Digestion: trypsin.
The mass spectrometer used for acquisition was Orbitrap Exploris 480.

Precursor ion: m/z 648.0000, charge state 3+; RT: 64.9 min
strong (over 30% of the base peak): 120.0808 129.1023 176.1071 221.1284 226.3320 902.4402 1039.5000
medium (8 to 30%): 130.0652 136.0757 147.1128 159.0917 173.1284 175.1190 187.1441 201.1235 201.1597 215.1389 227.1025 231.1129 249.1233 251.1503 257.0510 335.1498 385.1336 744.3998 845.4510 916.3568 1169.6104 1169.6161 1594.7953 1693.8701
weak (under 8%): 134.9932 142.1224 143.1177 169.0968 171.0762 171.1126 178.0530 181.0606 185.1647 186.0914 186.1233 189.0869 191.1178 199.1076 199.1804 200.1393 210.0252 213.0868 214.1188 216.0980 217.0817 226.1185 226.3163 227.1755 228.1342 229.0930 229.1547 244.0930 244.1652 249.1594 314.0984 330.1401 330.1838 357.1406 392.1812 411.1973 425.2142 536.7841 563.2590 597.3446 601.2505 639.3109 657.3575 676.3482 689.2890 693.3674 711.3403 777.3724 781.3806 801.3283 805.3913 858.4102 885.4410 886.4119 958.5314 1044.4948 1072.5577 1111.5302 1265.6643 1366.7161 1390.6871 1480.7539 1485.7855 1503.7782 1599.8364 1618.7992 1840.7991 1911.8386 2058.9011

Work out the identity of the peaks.
imm F at 120.0808, y7 at 902.4402, y8 at 1039.5000, a2 at 221.1284, y1 at 175.1190, b2-H2O at 231.1129, b2 at 249.1233, y2 at 335.1498, y13 at 1594.7953, y14 at 1693.8701, y5 at 676.3482, y11 at 1366.7161, y10 at 1265.6643, b3-H2O at 330.1838, int NNT at 330.1401, y4 at 563.2590, y12 at 1480.7539, y6 at 805.3913

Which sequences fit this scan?
FTVNNTILHPEIVEC(cam)R, probability 0.99

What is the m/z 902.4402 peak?
mz=902.4402; ion=y7; description=the last 7 residues (PEIVECR), charge 1+

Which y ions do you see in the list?
y1, y2, y4, y5, y6, y7, y8, y10, y11, y12, y13 and y14.

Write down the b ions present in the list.
b2.

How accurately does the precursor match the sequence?
The mass error is +0.2 ppm, as the calculated m/z is 647.9999.